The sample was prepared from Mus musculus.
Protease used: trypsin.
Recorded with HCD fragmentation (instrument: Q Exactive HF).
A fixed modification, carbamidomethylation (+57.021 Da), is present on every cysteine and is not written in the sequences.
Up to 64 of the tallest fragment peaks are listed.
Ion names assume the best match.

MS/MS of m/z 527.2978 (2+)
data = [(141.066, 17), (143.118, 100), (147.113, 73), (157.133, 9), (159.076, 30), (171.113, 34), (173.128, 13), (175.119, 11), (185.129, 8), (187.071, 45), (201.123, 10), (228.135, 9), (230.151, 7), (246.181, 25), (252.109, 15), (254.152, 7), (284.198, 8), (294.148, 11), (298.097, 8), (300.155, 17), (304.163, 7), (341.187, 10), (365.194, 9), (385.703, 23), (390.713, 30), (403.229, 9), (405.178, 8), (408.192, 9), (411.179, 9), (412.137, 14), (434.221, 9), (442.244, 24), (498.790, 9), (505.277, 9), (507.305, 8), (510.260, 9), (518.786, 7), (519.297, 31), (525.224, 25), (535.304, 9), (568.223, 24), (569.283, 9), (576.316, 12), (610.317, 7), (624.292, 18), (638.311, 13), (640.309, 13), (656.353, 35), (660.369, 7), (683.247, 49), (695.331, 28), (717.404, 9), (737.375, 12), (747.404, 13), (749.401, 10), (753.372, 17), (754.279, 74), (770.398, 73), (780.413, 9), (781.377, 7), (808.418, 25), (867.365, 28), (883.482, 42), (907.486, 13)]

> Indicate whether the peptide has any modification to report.
No modifications to list.

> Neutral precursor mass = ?
It comes to 1052.581 Da, via (m/z − 1.00728) × 2.

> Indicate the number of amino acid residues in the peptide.
The peptide is 9 residues long.

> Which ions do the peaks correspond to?
y1 147.113, y2 246.181, y4 519.297, y5 656.353, y6 770.398, y6^2 385.703, y7 883.482, y7^2 442.244, y8^2 498.790, b2 171.113, b3 284.198, b5 535.304, b6 695.331, b7 808.418, b8 907.486, y6-NH3 753.372, a2 143.118, a5 507.305, prec-NH3^2 518.786, int(IN) 228.135, int(NH) 252.109, int(HC) 298.097, int(INH) 365.194, int(HCI) 411.179, int(NHC) 412.137, int(INHC) 525.224

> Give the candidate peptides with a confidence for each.
GLINHCIVK 99%

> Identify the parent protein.
Protein Z-dependent protease inhibitor (Serpina10, Q8R121), residues 207 to 215.

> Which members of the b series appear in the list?
b2, b3, b5, b6, b7 and b8.

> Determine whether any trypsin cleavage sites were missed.
Count: 0.